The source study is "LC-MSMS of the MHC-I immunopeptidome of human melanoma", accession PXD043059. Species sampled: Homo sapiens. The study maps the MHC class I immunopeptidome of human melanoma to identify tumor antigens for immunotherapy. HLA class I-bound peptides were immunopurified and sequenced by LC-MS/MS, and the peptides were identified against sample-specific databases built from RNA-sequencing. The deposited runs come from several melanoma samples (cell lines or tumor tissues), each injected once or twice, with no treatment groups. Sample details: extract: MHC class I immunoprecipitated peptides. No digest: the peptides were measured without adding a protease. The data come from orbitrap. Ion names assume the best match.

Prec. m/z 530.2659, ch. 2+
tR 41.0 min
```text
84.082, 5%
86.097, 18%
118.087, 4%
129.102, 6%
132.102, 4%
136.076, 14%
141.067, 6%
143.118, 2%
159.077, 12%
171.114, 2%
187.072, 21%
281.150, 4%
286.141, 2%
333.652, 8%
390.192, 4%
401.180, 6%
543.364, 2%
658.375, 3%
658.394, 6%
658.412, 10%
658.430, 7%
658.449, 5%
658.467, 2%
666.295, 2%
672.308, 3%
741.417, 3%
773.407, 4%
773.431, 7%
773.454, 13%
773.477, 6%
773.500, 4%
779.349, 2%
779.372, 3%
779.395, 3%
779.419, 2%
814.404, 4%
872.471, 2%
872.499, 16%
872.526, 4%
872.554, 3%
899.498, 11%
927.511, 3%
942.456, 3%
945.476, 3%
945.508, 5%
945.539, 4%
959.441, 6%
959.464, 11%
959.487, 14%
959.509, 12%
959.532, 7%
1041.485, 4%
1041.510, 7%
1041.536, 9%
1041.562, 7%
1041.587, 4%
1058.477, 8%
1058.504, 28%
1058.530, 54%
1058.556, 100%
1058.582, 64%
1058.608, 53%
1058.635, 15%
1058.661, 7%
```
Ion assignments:
187.072: b2
86.097: L/I immonium
136.076: Y immonium
159.077: a2
333.652: b6 2+
390.192: b7 2+
118.087: y1
281.150: y2
779.372: b7
942.456: b8
666.295: b6
Best candidate: GERHDALYV, 80%
Probably co-isolated: GEVDKRELI [z=2] - y1 132.102, b3 286.141, y5 658.430, y6 773.454, b7 814.404, y7 872.526